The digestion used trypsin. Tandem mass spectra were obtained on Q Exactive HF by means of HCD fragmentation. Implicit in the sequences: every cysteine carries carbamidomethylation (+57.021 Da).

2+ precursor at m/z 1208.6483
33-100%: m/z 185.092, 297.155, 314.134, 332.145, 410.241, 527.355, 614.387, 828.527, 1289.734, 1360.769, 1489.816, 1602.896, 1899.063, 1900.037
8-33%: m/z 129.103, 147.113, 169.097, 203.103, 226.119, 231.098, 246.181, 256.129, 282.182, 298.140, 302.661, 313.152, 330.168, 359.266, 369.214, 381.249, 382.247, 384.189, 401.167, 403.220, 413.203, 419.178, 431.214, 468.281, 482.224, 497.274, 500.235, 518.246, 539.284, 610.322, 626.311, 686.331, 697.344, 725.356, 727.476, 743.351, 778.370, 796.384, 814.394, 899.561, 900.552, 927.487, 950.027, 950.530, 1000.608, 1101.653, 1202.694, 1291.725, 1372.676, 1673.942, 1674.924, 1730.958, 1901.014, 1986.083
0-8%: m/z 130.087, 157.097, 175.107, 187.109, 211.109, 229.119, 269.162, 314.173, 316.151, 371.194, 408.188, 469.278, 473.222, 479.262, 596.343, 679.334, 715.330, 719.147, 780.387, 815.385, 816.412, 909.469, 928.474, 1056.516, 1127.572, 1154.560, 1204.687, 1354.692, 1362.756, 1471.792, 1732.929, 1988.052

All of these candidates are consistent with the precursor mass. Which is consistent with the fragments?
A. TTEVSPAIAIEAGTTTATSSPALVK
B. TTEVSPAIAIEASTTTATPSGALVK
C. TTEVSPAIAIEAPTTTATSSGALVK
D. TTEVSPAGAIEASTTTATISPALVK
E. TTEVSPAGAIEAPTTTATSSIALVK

Answer: D, TTEVSPAGAIEASTTTATISPALVK.

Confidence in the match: high
Marked peaks:
129.103: y1-H2O
130.087: y1-NH3
147.113: y1
169.097: int PA
175.107: a2
185.092: b2-H2O
187.109: int VS
203.103: b2
211.109: int EV-H2O
226.119: int PAG
229.119: int EV
231.098: int TE
246.181: y2
256.129: int SPA
282.182: int PAL
297.155: int PAGA
298.140: int EVS-H2O
313.152: int SPAG
314.134: b3-H2O
314.173: int AIE
316.151: int EVS
330.168: int TEV
332.145: b3
359.266: y3
369.214: int ISPA
371.194: int GAIE
381.249: int PALV
403.220: a4
410.241: int PAGAI
413.203: b4-H2O
431.214: b4
500.235: b5-H2O
518.246: b5
527.355: y5
539.284: int PAGAIE
614.387: y6
686.331: b7
725.356: b8-H2O
727.476: y7
743.351: b8
796.384: b9-H2O
814.394: b9
828.527: y8
899.561: y9
909.469: b10-H2O
927.487: b10
950.027: y20^2
950.530: y20^2 M+1
1000.608: y10
1056.516: b11
1101.653: y11
1127.572: b12
1202.694: y12
1289.734: y13
1360.769: y14
1471.792: y15-H2O
1489.816: y15
1602.896: y16
1673.942: y17
1730.958: y18
1899.063: y20
1986.083: y21